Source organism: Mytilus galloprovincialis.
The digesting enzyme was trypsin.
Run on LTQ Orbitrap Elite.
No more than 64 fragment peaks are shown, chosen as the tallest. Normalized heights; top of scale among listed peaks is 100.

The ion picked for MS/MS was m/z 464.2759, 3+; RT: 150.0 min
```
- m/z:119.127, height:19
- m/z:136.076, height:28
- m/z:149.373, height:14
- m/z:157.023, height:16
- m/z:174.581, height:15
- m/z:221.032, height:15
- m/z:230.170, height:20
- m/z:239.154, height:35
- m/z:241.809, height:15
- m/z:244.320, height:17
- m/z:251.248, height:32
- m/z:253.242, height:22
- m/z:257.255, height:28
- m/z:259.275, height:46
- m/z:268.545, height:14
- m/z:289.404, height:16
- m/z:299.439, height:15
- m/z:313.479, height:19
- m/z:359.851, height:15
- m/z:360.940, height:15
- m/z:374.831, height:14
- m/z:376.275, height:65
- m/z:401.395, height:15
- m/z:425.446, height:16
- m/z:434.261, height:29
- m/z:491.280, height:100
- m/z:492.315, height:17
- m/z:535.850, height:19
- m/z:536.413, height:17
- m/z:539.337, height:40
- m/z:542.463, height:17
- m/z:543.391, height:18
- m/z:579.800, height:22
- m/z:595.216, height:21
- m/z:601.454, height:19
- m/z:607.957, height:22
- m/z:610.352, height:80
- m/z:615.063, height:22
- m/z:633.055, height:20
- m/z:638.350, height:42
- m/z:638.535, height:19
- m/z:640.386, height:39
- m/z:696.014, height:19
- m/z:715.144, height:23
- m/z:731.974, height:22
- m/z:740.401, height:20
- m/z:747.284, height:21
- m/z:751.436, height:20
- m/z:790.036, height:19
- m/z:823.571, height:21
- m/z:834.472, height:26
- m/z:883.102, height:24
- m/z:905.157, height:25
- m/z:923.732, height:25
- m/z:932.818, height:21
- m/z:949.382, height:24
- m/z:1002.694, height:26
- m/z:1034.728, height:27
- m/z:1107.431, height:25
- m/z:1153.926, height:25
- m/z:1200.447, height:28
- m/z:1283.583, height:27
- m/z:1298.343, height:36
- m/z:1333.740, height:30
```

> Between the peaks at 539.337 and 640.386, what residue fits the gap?
Spacing 101.049 -> threonine (T), residue mass 101.048.

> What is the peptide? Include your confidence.
[+229.1629]-GFGFITYK[+229.1629] (99%)

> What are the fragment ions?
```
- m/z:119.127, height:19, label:none
- m/z:136.076, height:28, label:imm Y
- m/z:149.373, height:14, label:none
- m/z:157.023, height:16, label:none
- m/z:174.581, height:15, label:none
- m/z:221.032, height:15, label:none
- m/z:230.170, height:20, label:intact tag
- m/z:239.154, height:35, label:none
- m/z:241.809, height:15, label:none
- m/z:244.320, height:17, label:none
- m/z:251.248, height:32, label:none
- m/z:253.242, height:22, label:none
- m/z:257.255, height:28, label:none
- m/z:259.275, height:46, label:none
- m/z:268.545, height:14, label:none
- m/z:289.404, height:16, label:none
- m/z:299.439, height:15, label:none
- m/z:313.479, height:19, label:none
- m/z:359.851, height:15, label:none
- m/z:360.940, height:15, label:none
- m/z:374.831, height:14, label:none
- m/z:376.275, height:65, label:y1
- m/z:401.395, height:15, label:none
- m/z:425.446, height:16, label:none
- m/z:434.261, height:29, label:b2
- m/z:491.280, height:100, label:b3
- m/z:492.315, height:17, label:none
- m/z:535.850, height:19, label:none
- m/z:536.413, height:17, label:none
- m/z:539.337, height:40, label:y2
- m/z:542.463, height:17, label:none
- m/z:543.391, height:18, label:none
- m/z:579.800, height:22, label:none
- m/z:595.216, height:21, label:none
- m/z:601.454, height:19, label:none
- m/z:607.957, height:22, label:none
- m/z:610.352, height:80, label:a4
- m/z:615.063, height:22, label:none
- m/z:633.055, height:20, label:none
- m/z:638.350, height:42, label:b4
- m/z:638.535, height:19, label:none
- m/z:640.386, height:39, label:y3
- m/z:696.014, height:19, label:none
- m/z:715.144, height:23, label:none
- m/z:731.974, height:22, label:none
- m/z:740.401, height:20, label:none
- m/z:747.284, height:21, label:none
- m/z:751.436, height:20, label:b5
- m/z:790.036, height:19, label:none
- m/z:823.571, height:21, label:none
- m/z:834.472, height:26, label:b6-H2O
- m/z:883.102, height:24, label:none
- m/z:905.157, height:25, label:none
- m/z:923.732, height:25, label:none
- m/z:932.818, height:21, label:none
- m/z:949.382, height:24, label:none
- m/z:1002.694, height:26, label:none
- m/z:1034.728, height:27, label:none
- m/z:1107.431, height:25, label:none
- m/z:1153.926, height:25, label:none
- m/z:1200.447, height:28, label:none
- m/z:1283.583, height:27, label:none
- m/z:1298.343, height:36, label:none
- m/z:1333.740, height:30, label:none
```

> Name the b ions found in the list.
b2, b3, b4 and b5.

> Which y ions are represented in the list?
y1, y2 and y3.

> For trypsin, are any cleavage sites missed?
No.

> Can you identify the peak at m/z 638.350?
The peak at m/z 638.350 is the ion b4, which here means the first 4 residues (GFGF), charge 1+.